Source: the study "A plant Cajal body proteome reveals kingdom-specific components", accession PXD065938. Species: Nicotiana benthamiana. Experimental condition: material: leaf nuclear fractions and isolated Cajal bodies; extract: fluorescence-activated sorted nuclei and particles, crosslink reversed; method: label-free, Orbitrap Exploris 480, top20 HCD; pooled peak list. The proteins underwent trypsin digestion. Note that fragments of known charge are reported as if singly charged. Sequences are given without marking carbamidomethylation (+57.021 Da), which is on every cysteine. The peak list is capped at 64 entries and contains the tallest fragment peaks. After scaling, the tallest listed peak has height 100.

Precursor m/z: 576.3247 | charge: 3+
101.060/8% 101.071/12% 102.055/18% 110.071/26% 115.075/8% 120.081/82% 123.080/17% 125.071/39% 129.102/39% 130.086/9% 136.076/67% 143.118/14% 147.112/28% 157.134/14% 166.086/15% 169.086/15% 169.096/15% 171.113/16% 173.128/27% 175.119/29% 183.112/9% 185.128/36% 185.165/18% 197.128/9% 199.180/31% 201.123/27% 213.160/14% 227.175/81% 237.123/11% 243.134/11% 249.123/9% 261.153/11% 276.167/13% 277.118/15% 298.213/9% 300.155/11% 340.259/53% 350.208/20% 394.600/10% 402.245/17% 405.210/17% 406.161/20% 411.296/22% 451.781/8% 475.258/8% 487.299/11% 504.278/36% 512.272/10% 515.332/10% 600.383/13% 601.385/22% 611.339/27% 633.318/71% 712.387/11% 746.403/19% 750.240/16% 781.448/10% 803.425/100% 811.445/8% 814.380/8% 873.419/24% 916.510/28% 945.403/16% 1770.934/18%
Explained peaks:
y1	175.119
y2	276.167
y3	405.210
y4	504.278
y5	633.318
y6	746.403
y7	803.425
y8	916.510
b2	201.123
b7	712.387
b2-H2O	183.112
a2	173.128
int. GIE	300.155
int. PALTE	512.272
int. PALTEV	611.339
immonium E	102.055
Possible sequences:
1. LSPALTEVLGIEVETR	99%
Modified residues: none
Elemental formula: C76H131N19O26
Theoretical neutral mass: 1725.9513 Da
Precursor mass error: +0.6 ppm
Intensity explained: 31%
Cleavages seen: 10 of 15
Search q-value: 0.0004